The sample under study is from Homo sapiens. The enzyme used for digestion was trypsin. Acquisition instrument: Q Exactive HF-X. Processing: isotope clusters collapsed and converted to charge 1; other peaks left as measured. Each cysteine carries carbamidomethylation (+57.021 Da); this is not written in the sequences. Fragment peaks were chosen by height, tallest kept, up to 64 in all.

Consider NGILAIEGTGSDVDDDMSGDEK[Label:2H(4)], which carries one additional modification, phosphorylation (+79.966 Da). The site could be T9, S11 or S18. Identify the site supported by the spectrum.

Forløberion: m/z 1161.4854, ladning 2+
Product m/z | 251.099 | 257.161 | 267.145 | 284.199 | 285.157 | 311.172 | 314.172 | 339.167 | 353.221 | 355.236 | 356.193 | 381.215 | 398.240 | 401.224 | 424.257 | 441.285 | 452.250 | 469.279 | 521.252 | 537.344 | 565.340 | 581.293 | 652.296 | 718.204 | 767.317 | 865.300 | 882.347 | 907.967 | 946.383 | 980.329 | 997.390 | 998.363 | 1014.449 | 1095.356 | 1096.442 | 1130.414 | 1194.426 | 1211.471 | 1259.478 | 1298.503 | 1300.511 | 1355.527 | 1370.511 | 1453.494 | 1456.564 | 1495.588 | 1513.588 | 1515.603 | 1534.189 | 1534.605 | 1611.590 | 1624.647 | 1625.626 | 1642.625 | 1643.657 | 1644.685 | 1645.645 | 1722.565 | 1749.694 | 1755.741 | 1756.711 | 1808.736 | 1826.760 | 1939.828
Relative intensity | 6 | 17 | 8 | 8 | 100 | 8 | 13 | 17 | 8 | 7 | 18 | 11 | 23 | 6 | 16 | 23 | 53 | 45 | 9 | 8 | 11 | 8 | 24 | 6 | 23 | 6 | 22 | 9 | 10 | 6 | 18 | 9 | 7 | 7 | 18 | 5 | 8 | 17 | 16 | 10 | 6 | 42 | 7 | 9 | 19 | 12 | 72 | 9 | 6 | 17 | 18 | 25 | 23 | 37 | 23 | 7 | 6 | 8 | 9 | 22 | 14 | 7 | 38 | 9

Ion(s) y8 at 980.329, y9 at 1095.356 and y10 at 1194.426: match for S18, no match for S11. Supporting ion data: y8 at 980.329, y9 at 1095.356 and y10 at 1194.426. Fit: S18, not T9. The peptide is NGILAIEGTGSDVDDDMS[Phospho]GDEK[Label:2H(4)]; the site is S18.

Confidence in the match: very high
Annotation: {"a3": 257.161, "b3-H2O": 267.145, "internal GIL": 284.199, "b3": 285.157, "internal AIE": 314.172, "internal GILA": 355.236, "b4-NH3": 381.215, "b4": 398.240, "a5": 441.285, "b5-NH3": 452.250, "b5": 469.279, "y5-H3PO4": 521.252, "b6-NH3": 565.340, "y6-H3PO4": 652.296, "y7-H3PO4": 767.317, "y7": 865.300, "y8-H3PO4": 882.347, "y8": 980.329, "y9": 1095.356, "y10-H3PO4": 1096.442, "y10": 1194.426, "y11-H3PO4": 1211.471, "y12-H3PO4": 1298.503, "y13-H3PO4": 1355.527, "y15-H3PO4": 1513.588, "y15": 1611.590, "y17-H3PO4": 1755.741, "y18-H3PO4": 1826.760}